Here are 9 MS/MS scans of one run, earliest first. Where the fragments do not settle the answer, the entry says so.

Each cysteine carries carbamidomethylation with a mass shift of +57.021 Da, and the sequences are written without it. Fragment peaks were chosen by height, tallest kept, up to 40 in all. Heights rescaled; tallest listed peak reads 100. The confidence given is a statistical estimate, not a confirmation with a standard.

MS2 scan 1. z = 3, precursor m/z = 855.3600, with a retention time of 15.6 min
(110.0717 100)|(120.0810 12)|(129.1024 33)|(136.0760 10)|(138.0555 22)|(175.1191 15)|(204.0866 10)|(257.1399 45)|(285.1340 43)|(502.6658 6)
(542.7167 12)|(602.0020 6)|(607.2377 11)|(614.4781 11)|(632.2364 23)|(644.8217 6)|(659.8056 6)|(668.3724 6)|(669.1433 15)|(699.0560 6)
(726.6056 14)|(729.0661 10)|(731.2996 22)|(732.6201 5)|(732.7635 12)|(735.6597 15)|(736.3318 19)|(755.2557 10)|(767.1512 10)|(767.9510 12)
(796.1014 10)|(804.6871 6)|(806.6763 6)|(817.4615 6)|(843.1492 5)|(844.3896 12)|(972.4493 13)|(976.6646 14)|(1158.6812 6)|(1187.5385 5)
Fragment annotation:
  110.0717 immonium H
  120.0810 immonium F
  136.0760 immonium Y
  175.1191 y1
  257.1399 a2
  285.1340 b2
  542.7167 b9++
  607.2377 b10++
  632.2364 y4
  731.2996 y5
  844.3896 y6
  972.4493 y7
  1187.5385 y9
Best hit: HFATSCHQDEYSQQIVCHCR at M+1 (probable)
Cleavages seen: 9 of 19

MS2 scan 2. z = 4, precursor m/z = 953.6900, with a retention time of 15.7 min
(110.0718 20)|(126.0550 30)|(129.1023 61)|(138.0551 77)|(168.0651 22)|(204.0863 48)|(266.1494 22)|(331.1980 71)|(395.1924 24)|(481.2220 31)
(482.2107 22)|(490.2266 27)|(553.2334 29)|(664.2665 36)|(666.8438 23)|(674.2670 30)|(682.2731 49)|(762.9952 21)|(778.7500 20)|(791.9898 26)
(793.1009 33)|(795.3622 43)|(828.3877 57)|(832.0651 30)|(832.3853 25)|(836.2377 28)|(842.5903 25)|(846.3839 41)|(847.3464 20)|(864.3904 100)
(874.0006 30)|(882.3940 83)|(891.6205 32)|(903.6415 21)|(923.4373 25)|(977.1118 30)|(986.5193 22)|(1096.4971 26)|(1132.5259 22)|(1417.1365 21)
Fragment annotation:
  110.0718 immonium H
  129.1023 y1-H2O
  266.1494 int PPA
  331.1980 y3
  395.1924 int PPAE
  481.2220 b9-H2O++
  490.2266 b9++
  553.2334 b5
  664.2665 b6-H2O
  682.2731 b6
  795.3622 b7
  864.3904 b8-H2O
  882.3940 b8
  977.1118 y26+++
  1096.4971 y18++
Best hit: EQSHAEISPPAESGQAVEECKEEGEEKQEKEPSK at M+1 (uncertain)

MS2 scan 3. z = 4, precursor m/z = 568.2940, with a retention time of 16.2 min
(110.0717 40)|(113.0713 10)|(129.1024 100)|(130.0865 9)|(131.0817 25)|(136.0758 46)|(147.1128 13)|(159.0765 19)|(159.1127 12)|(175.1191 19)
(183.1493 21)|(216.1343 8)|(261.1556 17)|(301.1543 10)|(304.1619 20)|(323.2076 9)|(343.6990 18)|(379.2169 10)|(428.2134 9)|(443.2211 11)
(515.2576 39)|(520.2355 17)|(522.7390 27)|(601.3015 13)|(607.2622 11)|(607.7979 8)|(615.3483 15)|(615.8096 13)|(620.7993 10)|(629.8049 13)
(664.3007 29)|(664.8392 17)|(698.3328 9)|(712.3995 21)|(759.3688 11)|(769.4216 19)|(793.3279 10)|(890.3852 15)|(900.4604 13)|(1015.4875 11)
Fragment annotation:
  129.1024 y1-H2O
  130.0865 y1-NH3
  131.0817 y2++
  147.1128 y1
  159.0765 b2
  261.1556 y2
  323.2076 int PPK
  428.2134 b8-NH3++
  601.3015 int PIKM[Oxidation]D
  615.3483 y5
  615.8096 y11++
  712.3995 y6
  759.3688 b7
  769.4216 y7
  900.4604 y8
  1015.4875 y9
Best hit: ASPIKM[Oxidation]DLAPSKDMGPPKENK (secure)
Cleavages seen: 10 of 20

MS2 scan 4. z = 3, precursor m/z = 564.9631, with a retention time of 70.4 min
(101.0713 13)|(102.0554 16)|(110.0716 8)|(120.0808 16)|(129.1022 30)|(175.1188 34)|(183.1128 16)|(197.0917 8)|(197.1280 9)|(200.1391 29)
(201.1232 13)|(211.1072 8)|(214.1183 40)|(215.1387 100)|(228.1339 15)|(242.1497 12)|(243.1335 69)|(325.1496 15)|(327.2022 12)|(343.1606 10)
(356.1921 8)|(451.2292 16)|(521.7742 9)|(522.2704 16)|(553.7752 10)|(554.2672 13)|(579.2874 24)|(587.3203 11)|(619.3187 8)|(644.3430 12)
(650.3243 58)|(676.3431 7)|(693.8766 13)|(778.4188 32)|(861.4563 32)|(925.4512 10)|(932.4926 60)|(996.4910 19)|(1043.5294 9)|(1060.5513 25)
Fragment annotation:
  101.0713 immonium Q
  102.0554 immonium E
  120.0808 immonium F
  175.1188 y1
  200.1391 int KA
  214.1183 int VN
  215.1387 a2
  228.1339 int NL
  242.1497 int LQ
  243.1335 b2
  325.1496 int EVN-H2O
  327.2022 int VNL
  343.1606 int EVN
  356.1921 int NLQ
  451.2292 y3
  553.7752 y9-H2O++
  554.2672 y9-NH3++
  579.2874 y4
  587.3203 y10-CH4SO++
  619.3187 y10++
  644.3430 y11-CH4SO++
  650.3243 y5
  676.3431 y11++
  778.4188 y6
  861.4563 y7-CH4SO
  925.4512 y7
  932.4926 y8-CH4SO
  996.4910 y8
  1060.5513 y9-CH4SO
Best hit: LEVNLQAM[Oxidation]KAQFER (secure)
Cleavages seen: 10 of 13

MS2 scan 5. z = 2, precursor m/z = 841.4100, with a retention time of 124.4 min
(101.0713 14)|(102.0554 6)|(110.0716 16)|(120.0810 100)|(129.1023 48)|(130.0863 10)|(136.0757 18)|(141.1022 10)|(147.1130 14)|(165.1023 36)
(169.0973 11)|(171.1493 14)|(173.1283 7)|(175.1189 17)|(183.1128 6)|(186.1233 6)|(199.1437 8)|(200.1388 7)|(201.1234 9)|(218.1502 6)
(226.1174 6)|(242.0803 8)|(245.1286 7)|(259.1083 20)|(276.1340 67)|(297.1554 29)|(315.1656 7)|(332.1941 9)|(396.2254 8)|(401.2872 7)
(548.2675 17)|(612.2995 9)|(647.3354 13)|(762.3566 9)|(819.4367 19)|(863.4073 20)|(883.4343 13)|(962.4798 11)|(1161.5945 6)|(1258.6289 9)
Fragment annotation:
  101.0713 immonium Q
  102.0554 immonium E
  120.0810 immonium F
  129.1023 y1-H2O
  130.0863 y1-NH3
  141.1022 int PA-CO
  147.1130 y1
  169.0973 int PA
  200.1388 y2-H2O
  201.1234 y2-NH3
  218.1502 y2
  245.1286 int FP
  259.1083 b2-NH3
  276.1340 b2
  297.1554 int PAQ
  315.1656 y3-NH3
  332.1941 y3
  396.2254 int PAQV
  548.2675 y5
  612.2995 int PAQVTD
  647.3354 y6
  762.3566 y7
  863.4073 y8
  962.4798 y9
  1258.6289 y12
Best hit: FQFPAQVTDVSENAK at M+1 (probable)
Cleavages seen: 10 of 14

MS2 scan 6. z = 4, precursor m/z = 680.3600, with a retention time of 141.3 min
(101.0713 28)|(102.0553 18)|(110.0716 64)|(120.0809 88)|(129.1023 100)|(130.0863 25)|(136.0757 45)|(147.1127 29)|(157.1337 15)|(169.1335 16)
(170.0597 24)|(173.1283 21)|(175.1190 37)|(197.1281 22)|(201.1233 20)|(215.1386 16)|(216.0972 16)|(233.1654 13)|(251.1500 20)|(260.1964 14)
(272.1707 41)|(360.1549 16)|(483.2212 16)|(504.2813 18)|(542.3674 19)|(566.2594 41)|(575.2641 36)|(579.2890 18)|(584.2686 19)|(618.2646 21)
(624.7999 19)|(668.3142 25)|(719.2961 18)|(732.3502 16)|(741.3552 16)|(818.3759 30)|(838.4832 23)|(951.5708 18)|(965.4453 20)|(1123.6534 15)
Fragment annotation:
  101.0713 immonium Q
  102.0553 immonium E
  110.0716 immonium H
  120.0809 immonium F
  129.1023 y1-H2O
  130.0863 y1-NH3
  147.1127 y1
  173.1283 int TV-CO
  197.1281 int IT-H2O
  201.1233 int TV
  215.1386 int IT
  216.0972 int SQ
  251.1500 int HL
  260.1964 y2
  360.1549 b7++
  483.2212 b9++
  575.2641 b11-H2O++
  584.2686 b11++
  624.7999 b12-H2O++
  668.3142 b13-H2O++
  719.2961 b7
  732.3502 b14-H2O++
  741.3552 b14++
  818.3759 b8
  838.4832 y7
  951.5708 y8
  965.4453 b9
  1123.6534 y10
Best hit: AAAHCAHVFTTVSQITAIEAQHLLK at M+1 (probable)
Cleavages seen: 10 of 24

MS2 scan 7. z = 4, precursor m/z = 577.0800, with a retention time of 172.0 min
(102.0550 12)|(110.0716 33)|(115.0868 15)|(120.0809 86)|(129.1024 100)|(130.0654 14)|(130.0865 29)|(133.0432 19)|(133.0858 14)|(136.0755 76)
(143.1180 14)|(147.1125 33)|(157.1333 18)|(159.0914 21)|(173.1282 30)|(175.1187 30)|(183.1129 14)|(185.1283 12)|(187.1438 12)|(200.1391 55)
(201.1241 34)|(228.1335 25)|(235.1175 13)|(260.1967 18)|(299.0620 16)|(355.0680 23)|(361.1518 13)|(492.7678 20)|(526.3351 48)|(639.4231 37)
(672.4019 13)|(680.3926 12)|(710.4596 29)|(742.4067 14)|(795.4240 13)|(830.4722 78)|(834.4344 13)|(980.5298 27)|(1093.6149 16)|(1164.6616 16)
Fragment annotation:
  129.1024 y1-H2O
  130.0865 y1-NH3
  133.0432 immonium C(cam)
  136.0755 immonium Y
  147.1125 y1
  228.1335 int GGL
  260.1967 y2
  361.1518 int CSI
  526.3351 b6
  639.4231 b7
  680.3926 y6
  710.4596 b8
  795.4240 y7
  980.5298 y9
  1093.6149 y10
  1164.6616 y11
Best hit: KGGLIGLAACSIALGKDSGLYLK (probable)
Cleavages seen: 10 of 22

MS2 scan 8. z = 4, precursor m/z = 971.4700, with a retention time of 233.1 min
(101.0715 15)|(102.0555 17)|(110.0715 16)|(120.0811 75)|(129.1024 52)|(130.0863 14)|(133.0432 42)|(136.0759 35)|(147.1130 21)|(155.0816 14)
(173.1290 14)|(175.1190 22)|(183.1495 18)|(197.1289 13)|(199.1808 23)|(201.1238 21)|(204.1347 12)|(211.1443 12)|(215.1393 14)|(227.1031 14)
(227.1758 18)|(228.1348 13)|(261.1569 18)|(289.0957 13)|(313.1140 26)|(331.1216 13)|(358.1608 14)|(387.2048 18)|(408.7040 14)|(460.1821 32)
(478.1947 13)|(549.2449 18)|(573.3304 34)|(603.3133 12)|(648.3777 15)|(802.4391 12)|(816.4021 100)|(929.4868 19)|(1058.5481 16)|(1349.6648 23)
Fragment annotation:
  101.0715 immonium Q
  102.0555 immonium E
  120.0811 immonium F
  129.1024 y1-H2O
  130.0863 y1-NH3
  133.0432 immonium C(cam)
  147.1130 y1
  155.0816 int PG
  173.1290 int TV-CO
  183.1495 int PI-CO
  197.1289 int IT-H2O
  199.1808 a2
  201.1238 int TV
  204.1347 y2
  211.1443 int PI
  215.1393 int IT
  227.1758 b2
  261.1569 y3
  289.0957 int CQ
  358.1608 int LED
  387.2048 b3
  408.7040 y8++
  549.2449 y5
  816.4021 y8
  929.4868 y9
Best hit: ILCPGGEGFRPN[Deamidated]PITVILEDIDECQELPGLCQGGK (uncertain); else ILCPGGEGFRPNPITVILEDIDECQ[Deamidated]ELPGLCQGGK (outside chance); else ILCPGGEGFRPNPITVILEDIDECQELPGLCQGGK at M+1 (outside chance)

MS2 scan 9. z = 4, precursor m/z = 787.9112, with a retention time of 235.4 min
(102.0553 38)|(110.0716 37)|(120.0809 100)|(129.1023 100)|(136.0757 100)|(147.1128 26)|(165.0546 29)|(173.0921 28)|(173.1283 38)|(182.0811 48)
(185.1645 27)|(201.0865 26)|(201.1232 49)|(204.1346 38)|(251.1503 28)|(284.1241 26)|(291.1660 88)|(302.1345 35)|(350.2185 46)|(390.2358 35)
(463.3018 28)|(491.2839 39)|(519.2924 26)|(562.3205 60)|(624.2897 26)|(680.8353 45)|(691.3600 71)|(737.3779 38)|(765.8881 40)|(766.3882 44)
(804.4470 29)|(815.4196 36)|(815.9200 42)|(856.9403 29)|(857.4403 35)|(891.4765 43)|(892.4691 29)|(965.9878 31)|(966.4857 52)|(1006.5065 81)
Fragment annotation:
  102.0553 immonium E
  110.0716 immonium H
  129.1023 y1-H2O
  136.0757 immonium Y
  147.1128 y1
  173.0921 int TA
  173.1283 int VT-CO
  201.0865 int AE
  201.1232 int VT
  204.1346 y2
  284.1241 int TAE-H2O
  291.1660 y3
  302.1345 int TAE
  390.2358 y4
  491.2839 y5
  519.2924 b4
  562.3205 y6
  624.2897 b10++
  680.8353 b11++
  691.3600 y7
  737.3779 b12++
  765.8881 b13++
  766.3882 b13++ 13C
  804.4470 y8
  815.4196 b14++
  815.9200 b14++ 13C
  856.9403 b15-H2O++
  857.4403 b15-NH3++
  891.4765 y9
  965.9878 b17++
  966.4857 b17++ 13C
  1006.5065 y10
Best hit: YNKIQADYHNLIGVTAELVDSLEATVSGK (secure)
Cleavages seen: 17 of 28

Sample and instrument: The biological source of the sample is Homo sapiens. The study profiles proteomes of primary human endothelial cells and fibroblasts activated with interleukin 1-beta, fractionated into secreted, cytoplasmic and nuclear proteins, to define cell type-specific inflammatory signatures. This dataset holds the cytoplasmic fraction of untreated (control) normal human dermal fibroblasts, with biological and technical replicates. Sample details: material: primary fibroblasts; treatment: untreated control; extract: cytoplasmic fraction; method: LC-MS/MS data-dependent, Q Exactive, label-free. The digest was prepared with trypsin. Method used for fragmentation: HCD.